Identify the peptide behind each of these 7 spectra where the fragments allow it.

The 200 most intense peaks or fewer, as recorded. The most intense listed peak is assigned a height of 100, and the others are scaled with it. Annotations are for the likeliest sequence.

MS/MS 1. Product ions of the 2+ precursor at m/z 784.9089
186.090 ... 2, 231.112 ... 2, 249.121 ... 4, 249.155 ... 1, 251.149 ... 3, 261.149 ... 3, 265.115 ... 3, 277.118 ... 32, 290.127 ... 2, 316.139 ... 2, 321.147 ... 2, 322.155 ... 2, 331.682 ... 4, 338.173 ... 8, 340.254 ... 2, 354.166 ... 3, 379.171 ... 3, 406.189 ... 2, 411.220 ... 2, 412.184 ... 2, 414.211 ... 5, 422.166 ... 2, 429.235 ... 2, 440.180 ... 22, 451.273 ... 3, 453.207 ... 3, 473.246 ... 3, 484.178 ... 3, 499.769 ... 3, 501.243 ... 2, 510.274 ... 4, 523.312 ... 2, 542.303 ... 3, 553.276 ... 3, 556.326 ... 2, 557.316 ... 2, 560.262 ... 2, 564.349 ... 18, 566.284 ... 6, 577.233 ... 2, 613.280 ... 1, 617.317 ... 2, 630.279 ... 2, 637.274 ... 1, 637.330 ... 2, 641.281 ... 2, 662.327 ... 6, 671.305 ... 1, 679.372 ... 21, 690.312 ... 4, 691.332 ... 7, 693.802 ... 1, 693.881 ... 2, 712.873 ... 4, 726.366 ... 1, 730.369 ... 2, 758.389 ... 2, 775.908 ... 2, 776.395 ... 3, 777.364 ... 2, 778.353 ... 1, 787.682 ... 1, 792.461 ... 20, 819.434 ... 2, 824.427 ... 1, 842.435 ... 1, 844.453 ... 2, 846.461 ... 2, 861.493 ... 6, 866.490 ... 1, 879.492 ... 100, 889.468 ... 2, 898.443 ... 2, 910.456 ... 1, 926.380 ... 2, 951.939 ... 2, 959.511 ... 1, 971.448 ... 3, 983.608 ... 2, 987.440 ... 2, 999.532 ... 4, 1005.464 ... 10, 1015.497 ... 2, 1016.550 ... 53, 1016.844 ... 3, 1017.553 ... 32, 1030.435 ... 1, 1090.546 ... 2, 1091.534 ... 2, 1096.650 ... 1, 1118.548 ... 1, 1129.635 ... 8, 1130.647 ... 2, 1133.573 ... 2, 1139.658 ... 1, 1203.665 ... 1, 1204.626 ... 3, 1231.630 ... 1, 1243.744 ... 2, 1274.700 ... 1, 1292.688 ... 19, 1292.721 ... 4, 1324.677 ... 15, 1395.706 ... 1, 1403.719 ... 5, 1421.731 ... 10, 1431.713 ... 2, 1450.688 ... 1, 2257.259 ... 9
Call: none found

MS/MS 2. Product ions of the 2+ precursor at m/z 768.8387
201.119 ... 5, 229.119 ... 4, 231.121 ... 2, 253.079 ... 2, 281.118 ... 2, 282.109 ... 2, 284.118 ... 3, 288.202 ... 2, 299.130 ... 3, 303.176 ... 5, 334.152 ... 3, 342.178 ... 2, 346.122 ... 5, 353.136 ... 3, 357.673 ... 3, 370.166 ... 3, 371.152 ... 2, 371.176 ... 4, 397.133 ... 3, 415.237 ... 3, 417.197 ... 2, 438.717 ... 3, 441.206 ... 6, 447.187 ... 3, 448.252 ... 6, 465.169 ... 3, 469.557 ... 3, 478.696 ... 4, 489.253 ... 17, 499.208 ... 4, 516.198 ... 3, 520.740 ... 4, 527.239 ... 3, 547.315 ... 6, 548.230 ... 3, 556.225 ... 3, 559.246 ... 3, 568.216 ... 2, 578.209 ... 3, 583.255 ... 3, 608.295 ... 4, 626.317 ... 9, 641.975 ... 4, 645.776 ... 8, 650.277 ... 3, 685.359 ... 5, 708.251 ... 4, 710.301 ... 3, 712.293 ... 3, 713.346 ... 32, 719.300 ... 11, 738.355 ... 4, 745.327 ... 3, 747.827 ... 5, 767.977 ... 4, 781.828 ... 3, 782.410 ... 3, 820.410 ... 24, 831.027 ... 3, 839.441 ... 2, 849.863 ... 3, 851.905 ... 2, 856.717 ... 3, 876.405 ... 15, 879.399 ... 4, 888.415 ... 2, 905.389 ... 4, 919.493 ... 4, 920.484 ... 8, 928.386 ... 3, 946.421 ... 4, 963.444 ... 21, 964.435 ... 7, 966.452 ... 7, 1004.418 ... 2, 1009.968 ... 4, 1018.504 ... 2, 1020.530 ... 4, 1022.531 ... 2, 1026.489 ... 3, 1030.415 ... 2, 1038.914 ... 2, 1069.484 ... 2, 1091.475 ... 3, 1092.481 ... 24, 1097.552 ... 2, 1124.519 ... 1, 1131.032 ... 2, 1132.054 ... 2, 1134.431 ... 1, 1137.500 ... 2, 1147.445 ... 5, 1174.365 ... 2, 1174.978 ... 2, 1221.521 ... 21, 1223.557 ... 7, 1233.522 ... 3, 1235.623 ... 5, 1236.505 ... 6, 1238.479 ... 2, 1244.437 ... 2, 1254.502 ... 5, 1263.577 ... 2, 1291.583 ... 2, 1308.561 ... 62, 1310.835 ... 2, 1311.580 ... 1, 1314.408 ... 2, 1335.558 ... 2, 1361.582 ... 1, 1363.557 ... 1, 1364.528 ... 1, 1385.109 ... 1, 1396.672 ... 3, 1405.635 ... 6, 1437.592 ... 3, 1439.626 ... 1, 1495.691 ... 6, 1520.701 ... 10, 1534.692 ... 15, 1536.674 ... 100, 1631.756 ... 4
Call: unassigned

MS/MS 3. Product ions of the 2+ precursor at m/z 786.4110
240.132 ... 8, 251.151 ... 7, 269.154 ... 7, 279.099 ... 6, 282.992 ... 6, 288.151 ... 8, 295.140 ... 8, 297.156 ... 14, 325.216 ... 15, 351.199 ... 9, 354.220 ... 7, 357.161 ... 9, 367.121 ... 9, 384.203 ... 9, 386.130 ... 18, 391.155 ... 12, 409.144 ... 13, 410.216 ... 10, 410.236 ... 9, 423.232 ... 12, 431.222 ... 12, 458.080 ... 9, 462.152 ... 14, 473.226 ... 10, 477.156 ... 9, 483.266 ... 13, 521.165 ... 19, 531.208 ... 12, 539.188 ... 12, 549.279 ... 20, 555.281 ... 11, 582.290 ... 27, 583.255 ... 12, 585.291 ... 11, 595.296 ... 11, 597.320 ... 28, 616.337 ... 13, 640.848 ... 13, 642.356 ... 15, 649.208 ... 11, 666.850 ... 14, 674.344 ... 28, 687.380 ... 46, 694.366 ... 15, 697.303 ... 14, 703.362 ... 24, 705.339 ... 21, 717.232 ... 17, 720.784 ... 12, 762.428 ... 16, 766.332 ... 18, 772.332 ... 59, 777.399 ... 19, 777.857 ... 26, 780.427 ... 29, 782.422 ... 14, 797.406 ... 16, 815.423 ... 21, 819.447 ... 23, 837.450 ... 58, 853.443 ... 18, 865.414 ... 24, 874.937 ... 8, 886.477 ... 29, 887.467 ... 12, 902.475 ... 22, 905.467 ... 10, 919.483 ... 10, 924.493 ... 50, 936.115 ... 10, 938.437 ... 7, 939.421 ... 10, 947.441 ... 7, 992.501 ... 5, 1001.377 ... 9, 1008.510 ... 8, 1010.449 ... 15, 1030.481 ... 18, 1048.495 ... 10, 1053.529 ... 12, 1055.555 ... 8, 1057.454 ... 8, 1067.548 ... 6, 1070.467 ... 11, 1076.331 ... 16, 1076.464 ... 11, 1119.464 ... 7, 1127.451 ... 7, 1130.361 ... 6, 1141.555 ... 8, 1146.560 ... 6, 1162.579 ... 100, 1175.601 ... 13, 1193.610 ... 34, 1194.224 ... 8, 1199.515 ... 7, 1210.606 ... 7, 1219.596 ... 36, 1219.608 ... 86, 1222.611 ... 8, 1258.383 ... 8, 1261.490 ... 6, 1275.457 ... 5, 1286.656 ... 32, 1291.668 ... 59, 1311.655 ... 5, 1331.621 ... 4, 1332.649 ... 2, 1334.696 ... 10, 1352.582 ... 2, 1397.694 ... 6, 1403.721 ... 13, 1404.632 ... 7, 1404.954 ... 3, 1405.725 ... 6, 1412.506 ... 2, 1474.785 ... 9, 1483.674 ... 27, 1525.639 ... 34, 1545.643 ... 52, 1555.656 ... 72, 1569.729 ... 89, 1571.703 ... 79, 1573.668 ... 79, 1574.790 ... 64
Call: not identified

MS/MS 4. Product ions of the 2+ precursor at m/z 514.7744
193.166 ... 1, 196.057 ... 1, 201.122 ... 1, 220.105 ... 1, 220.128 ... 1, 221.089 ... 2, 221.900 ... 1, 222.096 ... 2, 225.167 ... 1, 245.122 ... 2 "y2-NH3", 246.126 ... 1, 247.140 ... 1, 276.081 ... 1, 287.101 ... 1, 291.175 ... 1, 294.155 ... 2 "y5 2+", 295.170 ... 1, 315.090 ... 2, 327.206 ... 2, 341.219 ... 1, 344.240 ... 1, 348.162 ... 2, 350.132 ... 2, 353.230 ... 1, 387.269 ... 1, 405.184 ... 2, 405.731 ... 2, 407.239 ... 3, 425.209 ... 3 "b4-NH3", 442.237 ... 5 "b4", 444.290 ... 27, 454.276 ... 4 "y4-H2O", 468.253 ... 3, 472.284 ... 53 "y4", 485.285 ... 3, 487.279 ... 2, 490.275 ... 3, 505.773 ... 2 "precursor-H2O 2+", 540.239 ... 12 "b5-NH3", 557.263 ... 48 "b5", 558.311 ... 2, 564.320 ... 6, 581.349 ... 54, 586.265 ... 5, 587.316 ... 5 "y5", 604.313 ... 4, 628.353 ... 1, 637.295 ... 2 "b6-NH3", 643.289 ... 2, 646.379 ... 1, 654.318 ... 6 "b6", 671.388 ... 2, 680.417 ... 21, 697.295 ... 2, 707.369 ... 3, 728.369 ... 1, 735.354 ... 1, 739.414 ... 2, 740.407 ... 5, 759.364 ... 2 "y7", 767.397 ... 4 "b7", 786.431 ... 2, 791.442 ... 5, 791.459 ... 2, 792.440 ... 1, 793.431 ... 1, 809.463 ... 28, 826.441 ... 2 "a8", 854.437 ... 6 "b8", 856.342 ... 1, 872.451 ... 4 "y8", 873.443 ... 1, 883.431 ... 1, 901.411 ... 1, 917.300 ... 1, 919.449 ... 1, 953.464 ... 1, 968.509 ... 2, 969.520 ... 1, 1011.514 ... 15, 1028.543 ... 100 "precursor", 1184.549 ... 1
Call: RLGDDPLSR, 98%
Modified residues: none
Precursor error: -6.6 ppm
Intensity explained: 51%
Stretches of unproven order: G3-D4

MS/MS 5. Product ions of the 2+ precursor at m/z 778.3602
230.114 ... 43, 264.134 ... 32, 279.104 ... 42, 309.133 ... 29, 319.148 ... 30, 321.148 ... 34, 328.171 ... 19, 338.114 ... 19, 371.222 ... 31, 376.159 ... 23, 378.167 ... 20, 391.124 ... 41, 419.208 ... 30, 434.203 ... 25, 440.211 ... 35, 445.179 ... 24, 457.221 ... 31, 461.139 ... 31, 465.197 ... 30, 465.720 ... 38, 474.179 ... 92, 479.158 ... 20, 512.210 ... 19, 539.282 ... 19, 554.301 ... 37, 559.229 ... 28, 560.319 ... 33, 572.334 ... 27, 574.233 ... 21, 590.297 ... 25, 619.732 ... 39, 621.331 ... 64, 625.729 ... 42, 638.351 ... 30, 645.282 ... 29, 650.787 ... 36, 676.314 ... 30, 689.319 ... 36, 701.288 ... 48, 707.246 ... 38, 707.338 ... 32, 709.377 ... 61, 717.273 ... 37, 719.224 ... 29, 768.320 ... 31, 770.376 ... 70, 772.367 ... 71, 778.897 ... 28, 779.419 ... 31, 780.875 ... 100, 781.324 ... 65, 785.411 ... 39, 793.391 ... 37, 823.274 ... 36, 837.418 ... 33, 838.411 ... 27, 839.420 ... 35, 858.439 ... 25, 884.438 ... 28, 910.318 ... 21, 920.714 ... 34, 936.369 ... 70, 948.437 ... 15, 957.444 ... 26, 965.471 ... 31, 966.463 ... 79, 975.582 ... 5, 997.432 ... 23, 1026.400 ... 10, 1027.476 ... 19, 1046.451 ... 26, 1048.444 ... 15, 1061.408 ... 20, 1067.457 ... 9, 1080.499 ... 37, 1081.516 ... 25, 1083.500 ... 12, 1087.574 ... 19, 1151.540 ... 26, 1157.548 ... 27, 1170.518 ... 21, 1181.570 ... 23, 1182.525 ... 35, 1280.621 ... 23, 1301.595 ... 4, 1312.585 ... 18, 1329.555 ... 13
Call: unknown

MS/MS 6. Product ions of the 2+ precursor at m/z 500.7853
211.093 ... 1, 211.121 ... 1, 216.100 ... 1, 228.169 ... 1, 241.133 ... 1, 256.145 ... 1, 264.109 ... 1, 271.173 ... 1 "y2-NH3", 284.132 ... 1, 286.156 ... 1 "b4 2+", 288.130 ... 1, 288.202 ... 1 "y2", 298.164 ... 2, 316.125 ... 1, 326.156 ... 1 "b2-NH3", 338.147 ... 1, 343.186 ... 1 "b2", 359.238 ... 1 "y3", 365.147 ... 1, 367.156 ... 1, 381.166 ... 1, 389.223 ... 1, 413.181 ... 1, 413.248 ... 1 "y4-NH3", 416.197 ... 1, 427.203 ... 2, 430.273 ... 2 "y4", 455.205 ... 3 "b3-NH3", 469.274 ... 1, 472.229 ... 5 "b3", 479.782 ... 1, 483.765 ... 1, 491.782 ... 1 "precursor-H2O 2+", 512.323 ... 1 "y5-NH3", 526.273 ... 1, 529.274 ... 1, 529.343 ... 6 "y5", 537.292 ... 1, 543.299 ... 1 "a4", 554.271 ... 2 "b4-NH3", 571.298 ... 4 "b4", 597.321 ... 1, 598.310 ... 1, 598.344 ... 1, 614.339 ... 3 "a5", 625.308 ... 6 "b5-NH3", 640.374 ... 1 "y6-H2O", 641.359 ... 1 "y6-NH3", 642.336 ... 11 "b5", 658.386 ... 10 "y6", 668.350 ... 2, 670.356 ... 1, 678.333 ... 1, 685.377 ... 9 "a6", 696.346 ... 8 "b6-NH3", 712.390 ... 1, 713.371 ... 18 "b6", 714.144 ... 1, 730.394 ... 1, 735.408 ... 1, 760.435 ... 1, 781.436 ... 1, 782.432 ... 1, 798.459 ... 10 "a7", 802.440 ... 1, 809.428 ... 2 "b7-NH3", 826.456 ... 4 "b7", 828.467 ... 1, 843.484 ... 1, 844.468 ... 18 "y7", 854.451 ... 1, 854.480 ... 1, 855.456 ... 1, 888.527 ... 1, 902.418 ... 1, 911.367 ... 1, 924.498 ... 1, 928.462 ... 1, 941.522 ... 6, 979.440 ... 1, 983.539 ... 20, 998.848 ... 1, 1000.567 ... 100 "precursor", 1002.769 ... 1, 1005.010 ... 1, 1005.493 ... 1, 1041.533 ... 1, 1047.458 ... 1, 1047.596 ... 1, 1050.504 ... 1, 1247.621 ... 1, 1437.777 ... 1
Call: RWEVAALR, 99%
Modified residues: none
Precursor error: -5.3 ppm
Intensity explained: 80%
Stretches of unproven order: none

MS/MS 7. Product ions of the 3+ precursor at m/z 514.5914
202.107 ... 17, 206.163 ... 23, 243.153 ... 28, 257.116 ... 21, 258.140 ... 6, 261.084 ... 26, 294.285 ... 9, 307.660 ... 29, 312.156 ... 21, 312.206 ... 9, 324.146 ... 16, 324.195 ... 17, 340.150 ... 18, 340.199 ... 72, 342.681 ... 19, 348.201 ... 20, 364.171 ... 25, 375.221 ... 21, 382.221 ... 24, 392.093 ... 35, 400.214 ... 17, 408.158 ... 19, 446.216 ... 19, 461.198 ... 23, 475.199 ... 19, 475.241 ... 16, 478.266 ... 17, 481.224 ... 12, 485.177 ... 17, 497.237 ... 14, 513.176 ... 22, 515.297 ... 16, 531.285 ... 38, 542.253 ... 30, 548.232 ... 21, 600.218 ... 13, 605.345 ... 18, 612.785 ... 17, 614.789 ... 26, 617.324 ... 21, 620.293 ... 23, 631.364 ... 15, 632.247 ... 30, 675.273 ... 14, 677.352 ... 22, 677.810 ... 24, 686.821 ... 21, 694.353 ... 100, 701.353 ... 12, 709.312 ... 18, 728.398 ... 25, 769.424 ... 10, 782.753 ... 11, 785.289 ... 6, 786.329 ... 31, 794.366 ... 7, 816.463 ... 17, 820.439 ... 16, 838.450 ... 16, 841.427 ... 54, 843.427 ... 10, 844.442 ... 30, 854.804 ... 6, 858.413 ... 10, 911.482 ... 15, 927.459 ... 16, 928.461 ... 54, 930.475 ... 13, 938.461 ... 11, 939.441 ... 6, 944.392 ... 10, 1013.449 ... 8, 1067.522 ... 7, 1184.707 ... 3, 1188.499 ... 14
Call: no reliable match

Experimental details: The sample was obtained from Mus musculus. Sperm lysed in 8 M urea with protease inhibitors, sonicated, BCA-quantified, trypsin-digested, TMT-labelled; UPLC coupled to timsTOF Pro; MaxQuant search against UniProt mouse. The peptides come from proteins digested with trypsin. Run on timsTOF Pro. The software merged each recognised isotope cluster into one peak at charge 1.